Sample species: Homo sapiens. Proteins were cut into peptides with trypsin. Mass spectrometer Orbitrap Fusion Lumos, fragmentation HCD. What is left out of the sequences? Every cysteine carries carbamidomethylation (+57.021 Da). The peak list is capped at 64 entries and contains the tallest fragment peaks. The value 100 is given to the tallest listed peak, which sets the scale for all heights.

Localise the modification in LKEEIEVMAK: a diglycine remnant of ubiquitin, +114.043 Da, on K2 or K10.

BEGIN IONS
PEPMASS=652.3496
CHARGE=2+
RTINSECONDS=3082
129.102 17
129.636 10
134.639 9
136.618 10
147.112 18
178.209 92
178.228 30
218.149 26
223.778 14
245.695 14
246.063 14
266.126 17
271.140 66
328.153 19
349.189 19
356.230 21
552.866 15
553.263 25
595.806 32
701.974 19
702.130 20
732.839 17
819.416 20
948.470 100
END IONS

Site: K2. Peptide: LK[GG]EEIEVMAK. Compatible with y2+ at 218.149, b2+ at 356.230 and y8+ at 948.470: K2. Not compatible: K10.

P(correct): 0.99
Ion assignments:
129.102: y1-H2O+
147.112: y1+
218.149: y2+
349.189: y3+
356.230: b2+
595.806: y9++
819.416: y7+
948.470: y8+